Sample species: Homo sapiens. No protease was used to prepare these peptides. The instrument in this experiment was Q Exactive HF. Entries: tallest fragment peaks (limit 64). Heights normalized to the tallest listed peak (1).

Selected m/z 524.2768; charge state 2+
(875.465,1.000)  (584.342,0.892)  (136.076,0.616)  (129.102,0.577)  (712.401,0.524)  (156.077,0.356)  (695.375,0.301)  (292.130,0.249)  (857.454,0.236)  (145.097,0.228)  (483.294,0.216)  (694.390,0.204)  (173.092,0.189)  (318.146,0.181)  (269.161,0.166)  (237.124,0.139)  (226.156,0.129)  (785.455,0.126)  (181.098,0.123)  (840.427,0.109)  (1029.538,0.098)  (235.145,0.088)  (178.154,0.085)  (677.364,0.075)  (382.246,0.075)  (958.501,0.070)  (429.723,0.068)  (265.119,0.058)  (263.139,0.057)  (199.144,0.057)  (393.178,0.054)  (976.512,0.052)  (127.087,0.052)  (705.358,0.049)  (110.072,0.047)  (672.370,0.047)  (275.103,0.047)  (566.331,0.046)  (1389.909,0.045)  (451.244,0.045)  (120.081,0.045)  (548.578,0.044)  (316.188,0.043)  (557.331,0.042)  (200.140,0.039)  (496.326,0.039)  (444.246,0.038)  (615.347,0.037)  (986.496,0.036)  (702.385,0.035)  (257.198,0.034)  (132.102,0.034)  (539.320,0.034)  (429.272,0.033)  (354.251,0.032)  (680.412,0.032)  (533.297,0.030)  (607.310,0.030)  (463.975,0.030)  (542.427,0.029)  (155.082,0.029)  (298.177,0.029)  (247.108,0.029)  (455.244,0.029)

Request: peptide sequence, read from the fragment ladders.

At charge 2+, a precursor m/z of 524.2768 gives a neutral mass of 1046.539 Da.

The y ions, taken from the C-terminus, build up from water plus a proton (19.018):
y1 156.077: +137.059 = H
y2 269.161: +113.084 = L/I
y3 382.246: +113.085 = L/I
y4 483.294: +101.048 = T
y5 584.342: +101.048 = T
y6 712.401: +128.059 = Q
y7 875.465: +163.064 = Y
y8 976.512: +101.047 = T
Between the last y ion and the whole peptide (MH+): 71.03 = A

The matching sequence is ATYQTTLLH, which has a calculated mass of 1046.540 Da. The ladders do not distinguish L from I.

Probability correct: 99%
Assigned peaks:
110.072 → immonium H
136.076 → immonium Y
145.097 → a2
155.082 → b2-H2O
156.077 → y1
173.092 → b2
237.124 → TY-CO internal
247.108 → TY-H2O internal
265.119 → TY internal
269.161 → y2
292.130 → YQ internal
298.177 → TTL-H2O internal
316.188 → TTL internal
318.146 → b3-H2O
382.246 → y3
393.178 → TYQ internal
429.272 → TTLL internal
429.723 → y7-NH3 2+
444.246 → QTTL internal
483.294 → y4
566.331 → y5-H2O
584.342 → y5
694.390 → y6-H2O
695.375 → y6-NH3
712.401 → y6
857.454 → y7-H2O
875.465 → y7
958.501 → y8-H2O
976.512 → y8